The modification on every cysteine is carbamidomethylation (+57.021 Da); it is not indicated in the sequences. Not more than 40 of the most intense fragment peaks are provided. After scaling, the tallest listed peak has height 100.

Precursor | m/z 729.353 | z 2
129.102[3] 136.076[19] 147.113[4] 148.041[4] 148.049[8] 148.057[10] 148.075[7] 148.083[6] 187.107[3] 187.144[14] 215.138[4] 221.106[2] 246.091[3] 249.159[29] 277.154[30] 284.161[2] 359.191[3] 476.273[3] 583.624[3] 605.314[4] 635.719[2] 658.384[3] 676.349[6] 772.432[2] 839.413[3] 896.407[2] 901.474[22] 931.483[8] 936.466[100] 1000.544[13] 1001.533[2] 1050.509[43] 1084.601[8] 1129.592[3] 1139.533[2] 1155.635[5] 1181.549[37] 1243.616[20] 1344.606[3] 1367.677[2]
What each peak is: y(1) at 147.113 | y(4) at 476.273 | y(5) at 605.314 | y(6) at 676.349 | y(7) at 839.413 | y(8) at 936.466 | y(9) at 1050.509 | y(10) at 1181.549 | y(11) at 1344.606 | b(2) at 277.154 | y(1)-18 at 129.102 | a(2) at 249.159 | int(MN) at 246.091 | immonium Y at 136.076
Likeliest peptide: LYMNPYAESELK (0.99)
Modifications: none | Explained intensity: 64% | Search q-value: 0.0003 | Protein match: Intermembrane lipid transfer protein VPS13C (VPS13C, Q709C8) | Protein positions: 305-316

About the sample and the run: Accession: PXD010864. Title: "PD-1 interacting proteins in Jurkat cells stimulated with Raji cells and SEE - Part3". Derived from Homo sapiens. Sample details: strain: Jurkat T cells with Raji B cells; material: cell lysate; extract: Strep-Tactin affinity purification of PD-1 complexes. Enzyme used for proteolysis: trypsin. Spectra from Orbitrap Fusion Lumos. Peaks come from MaxQuant's processed lists, in which most multiply charged fragments are given as 1+.